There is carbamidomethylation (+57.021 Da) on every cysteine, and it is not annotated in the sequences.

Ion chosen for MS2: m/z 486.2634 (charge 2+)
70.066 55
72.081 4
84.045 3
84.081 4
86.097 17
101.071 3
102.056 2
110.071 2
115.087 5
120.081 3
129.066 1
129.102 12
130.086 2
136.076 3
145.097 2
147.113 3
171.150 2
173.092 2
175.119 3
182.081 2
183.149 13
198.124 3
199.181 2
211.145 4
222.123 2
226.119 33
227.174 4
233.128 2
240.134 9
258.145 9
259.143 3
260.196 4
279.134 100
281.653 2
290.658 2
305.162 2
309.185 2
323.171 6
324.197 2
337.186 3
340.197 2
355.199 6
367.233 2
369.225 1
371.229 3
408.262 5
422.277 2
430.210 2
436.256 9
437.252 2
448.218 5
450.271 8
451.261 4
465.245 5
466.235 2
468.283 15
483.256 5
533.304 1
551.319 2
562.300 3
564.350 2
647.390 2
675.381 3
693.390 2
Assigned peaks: 182.08 -> y1 | 279.13 -> y2 | 258.15 -> b2 | 355.20 -> b3 | 483.26 -> b4 | 290.66 -> b5++ | 693.39 -> b6 | 240.13 -> b2-H2O | 337.19 -> b3-H2O | 465.25 -> b4-H2O | 466.24 -> b4-NH3 | 233.13 -> b4-H2O++ | 562.30 -> b5-H2O | 281.65 -> b5-H2O++ | 675.38 -> b6-H2O | 102.06 -> a1 | 183.15 -> int. PI-CO | 198.12 -> int. PQ-CO | 211.15 -> int. PI | 226.12 -> int. PQ | 323.17 -> int. PQP | 436.26 -> int. PQPI | 70.07 -> imm(P) | 84.05 -> imm(E-H2O) | 84.08 -> imm(K-NH3) | 86.10 -> imm(L/I) | 101.07 -> imm(Q) | 136.08 -> imm(Y)
Proposed sequence: EKPQPIPY (99%)
Mods: none; Theoretical neutral mass: 970.5124 Da; Precursor error: -0.1 ppm; Bond coverage: 6 of 7; From protein: Glucose-6-phosphate 1-dehydrogenase X (G6pdx, Q00612); Observed mass: 970.512 Da; Specificity: one end was not made by the enzyme

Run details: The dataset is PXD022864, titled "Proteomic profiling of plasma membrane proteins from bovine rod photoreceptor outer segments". Species listed for the study: Bos taurus and Mus musculus. Sample details: material: retina serial section; section number: 2. Protein cleavage by trypsin. Acquisition: HCD on Q Exactive HF.